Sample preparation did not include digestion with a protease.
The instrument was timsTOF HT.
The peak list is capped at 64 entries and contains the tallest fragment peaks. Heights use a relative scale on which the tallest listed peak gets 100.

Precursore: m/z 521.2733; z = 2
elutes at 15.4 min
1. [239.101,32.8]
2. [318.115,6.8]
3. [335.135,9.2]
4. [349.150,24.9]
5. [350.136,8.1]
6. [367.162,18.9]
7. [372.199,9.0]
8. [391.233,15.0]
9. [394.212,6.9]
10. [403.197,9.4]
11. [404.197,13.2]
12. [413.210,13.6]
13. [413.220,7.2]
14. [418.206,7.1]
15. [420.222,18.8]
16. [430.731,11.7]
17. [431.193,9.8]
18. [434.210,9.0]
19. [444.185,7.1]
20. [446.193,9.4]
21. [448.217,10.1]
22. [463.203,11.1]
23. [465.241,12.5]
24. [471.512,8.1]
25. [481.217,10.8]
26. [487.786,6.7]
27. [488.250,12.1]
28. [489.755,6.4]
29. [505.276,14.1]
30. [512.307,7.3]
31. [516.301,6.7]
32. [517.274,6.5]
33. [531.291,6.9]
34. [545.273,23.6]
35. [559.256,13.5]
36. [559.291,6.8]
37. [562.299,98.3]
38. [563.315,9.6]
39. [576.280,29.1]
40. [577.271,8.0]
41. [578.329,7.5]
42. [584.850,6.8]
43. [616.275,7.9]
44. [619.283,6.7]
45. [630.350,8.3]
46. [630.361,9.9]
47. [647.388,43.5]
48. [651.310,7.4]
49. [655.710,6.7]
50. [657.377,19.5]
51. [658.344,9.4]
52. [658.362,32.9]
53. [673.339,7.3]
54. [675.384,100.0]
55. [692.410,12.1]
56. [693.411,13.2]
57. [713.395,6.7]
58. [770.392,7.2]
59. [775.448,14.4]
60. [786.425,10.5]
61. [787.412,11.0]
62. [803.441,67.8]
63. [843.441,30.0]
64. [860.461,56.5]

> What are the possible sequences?
KVYNGLQGY (confident, 99%)

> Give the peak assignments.
mz,ion
239.101,y2
335.135,int(YNG)
349.150,y3-H2O
350.136,y3-NH3
367.162,y3
391.233,b3
430.731,b8^2
448.217,int(YNGL)
488.250,b4-NH3
505.276,b4
545.273,b5-NH3
562.299,b5
647.388,a6
651.310,y6
657.377,b6-H2O
658.362,b6-NH3
675.384,b6
775.448,a7
803.441,b7
843.441,b8-NH3
860.461,b8

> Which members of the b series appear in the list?
b3, b4, b5, b6, b7 and b8.

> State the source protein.
DnaJ homolog subfamily B member 11 (Dnajb11, Q99KV1), residues 350 to 358.

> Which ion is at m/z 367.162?
The ion y3 gives the peak at m/z 367.162; it corresponds to the last 3 residues (QGY), charge 1+.

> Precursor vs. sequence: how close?
The expected m/z is 521.2718, making the error +2.8 ppm.